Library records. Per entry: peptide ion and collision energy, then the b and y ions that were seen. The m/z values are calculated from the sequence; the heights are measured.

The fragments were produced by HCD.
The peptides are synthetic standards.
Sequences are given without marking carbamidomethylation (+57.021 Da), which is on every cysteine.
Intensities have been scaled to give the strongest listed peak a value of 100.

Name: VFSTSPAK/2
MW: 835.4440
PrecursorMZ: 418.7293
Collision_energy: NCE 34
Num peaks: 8
147.113 16 y1+
218.150 11 y2+
247.144 11 b2+
315.203 100 y3+
402.235 29 y4+
503.282 11 y5+
590.314 90 y6+
737.383 35 y7+

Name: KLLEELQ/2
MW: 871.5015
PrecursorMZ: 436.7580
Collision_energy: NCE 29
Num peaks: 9
147.076 100 y1+
242.186 4 b2+
260.160 17 y2+
355.270 11 b3+
389.203 2 y3+
484.313 9 b4+
518.246 1 y4+
613.356 37 b5+
726.440 36 b6+

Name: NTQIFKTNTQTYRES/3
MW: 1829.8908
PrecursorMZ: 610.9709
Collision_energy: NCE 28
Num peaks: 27
106.050 5 y1+
216.098 46 b2+
235.092 1 y2+
328.156 3 y5++
344.156 23 b3+
391.194 10 y3+
392.185 3 y6++
417.229 3 b7++
442.709 3 y7++
457.241 11 b4+
524.775 3 b9++
550.254 2 y9++
554.257 28 y4+
614.302 40 y10++
655.305 65 y5+
687.836 100 y11++
744.378 91 y12++
783.363 26 y6+
808.407 61 y13++
833.452 6 b7+
858.931 5 y14++
884.411 14 y7+
947.495 2 b8+
998.454 11 y8+
1099.501 22 y9+
1227.596 5 y10+
1374.665 4 y11+

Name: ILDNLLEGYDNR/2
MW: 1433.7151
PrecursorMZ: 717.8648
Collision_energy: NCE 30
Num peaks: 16
175.119 4 y1+
227.175 19 b2+
289.162 36 y2+
342.202 11 b3+
404.189 7 y3+
456.245 26 b4+
567.252 5 y4+
569.329 17 b5+
624.274 65 y5+
682.413 2 b6+
753.316 71 y6+
866.400 100 y7+
979.484 21 y8+
1093.527 20 y9+
1208.554 65 y10+
1321.638 10 y11+

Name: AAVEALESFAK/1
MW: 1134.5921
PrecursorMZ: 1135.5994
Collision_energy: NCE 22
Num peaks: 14
365.218 12 y3+
371.193 6 b4+
442.230 24 b5+
452.250 100 y4+
555.314 40 b6+
581.293 58 y5+
684.356 57 b7+
694.377 26 y6+
765.414 53 y7+
771.388 78 b8+
894.457 19 y8+
918.457 42 b9+
989.494 83 b10+
993.525 9 y9+

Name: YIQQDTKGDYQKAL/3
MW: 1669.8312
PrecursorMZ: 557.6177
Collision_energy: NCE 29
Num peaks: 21
132.102 13 y1+
203.139 15 y2+
230.150 3 y4++
277.155 48 b2+
331.234 31 y3+
369.195 9 y6++
405.213 15 b3+
459.293 10 y4+
461.753 7 y8++
512.277 34 y9++
569.791 22 y10++
622.356 10 y5+
633.820 43 y11++
648.299 6 b5+
697.849 100 y12++
737.383 6 y6+
754.391 30 y13++
794.404 18 y7+
922.499 3 y8+
1023.547 6 y9+
1138.574 9 y10+

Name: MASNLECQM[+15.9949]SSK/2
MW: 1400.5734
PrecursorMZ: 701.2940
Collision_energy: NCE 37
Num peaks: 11
147.113 43 y1+
203.085 100 b2+
234.145 30 y2+
290.117 25 b3+
321.177 38 y3+
468.212 47 y4+
596.271 36 y5+
756.302 89 y6+
885.344 61 y7+
998.428 23 y8+
1199.503 23 y10+

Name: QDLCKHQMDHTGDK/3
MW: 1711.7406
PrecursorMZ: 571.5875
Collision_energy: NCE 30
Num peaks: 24
147.113 50 y1+
244.093 24 b2+
262.140 16 y2+
279.138 16 y5++
319.161 22 y3+
357.177 14 b3+
391.684 16 b6++
420.209 34 y4+
455.714 10 b7++
466.201 10 y8++
517.208 38 b4+
534.730 76 y9++
557.268 64 y5+
598.777 42 y10++
645.302 10 b5+
672.295 32 y6+
678.793 64 y11++
726.311 20 b12++
735.335 100 y12++
783.825 40 b13++
792.848 52 y13++
803.335 62 y7+
931.394 30 y8+
1068.453 20 y9+

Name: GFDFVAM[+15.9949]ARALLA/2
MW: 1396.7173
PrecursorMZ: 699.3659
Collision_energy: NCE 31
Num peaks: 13
203.139 23 y2+
205.097 30 b2+
320.124 73 b3+
467.193 16 b4+
543.361 9 y5+
614.398 27 y6+
761.434 18 y7+
832.471 100 y8+
931.539 27 y9+
1078.608 16 y10+
1082.509 10 b10+
1193.635 15 y11+
1195.593 26 b11+

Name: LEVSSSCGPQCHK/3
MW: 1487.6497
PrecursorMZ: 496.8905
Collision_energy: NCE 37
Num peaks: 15
147.113 57 y1+
243.134 96 b2+
284.172 34 y2+
335.160 5 y5++
443.687 28 y7++
444.202 47 y3+
487.203 30 y8++
530.719 14 y9++
574.235 38 y10++
669.314 54 y5+
726.335 100 y6+
886.366 43 y7+
973.398 41 y8+
1060.430 34 y9+
1147.462 20 y10+